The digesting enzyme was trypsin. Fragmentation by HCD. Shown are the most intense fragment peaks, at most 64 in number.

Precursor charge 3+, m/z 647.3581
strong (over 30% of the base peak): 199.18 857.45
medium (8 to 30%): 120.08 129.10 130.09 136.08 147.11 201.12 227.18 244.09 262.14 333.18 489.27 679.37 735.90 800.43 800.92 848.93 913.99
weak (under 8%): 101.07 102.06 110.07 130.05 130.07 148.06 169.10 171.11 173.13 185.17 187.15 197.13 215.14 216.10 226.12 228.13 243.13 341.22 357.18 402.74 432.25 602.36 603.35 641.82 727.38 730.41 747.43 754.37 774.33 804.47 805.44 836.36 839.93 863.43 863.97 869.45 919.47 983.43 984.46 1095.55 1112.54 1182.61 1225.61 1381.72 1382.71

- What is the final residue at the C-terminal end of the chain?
  It is lysine (K).

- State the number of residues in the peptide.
  The peptide is 17 residues long.

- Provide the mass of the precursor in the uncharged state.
  1939.052 Da; that is (m/z − 1.00728) times 3.

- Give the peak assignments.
  147.11 [y1], 262.14 [y2], 333.18 [y3], 432.25 [y4], 489.27 [y5], 602.36 [y6], 730.41 [y7], 679.37 [y12 2+], 735.90 [y13 2+], 800.43 [y14 2+], 857.45 [y15 2+], 913.99 [y16 2+], 227.18 [b2], 341.22 [b3], 129.10 [y1-H2O], 130.09 [y1-NH3], 727.38 [y13-NH3 2+], 848.93 [y15-NH3 2+], 199.18 [a2], 171.11 [internal-LG], 215.14 [internal-EL-CO], 216.10 [internal-NE-CO], 228.13 [internal-IN], 243.13 [internal-EL], 244.09 [internal-NE], 357.18 [internal-INE], 101.07 [Q immonium], 102.06 [E immonium], 800.92 [y14 2+ iso1]

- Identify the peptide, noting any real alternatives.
  LINELNEREVQLGVADK
Conf.: almost certain

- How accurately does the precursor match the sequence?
  Taking 647.3531 as the calculated m/z, the error equals +7.7 ppm.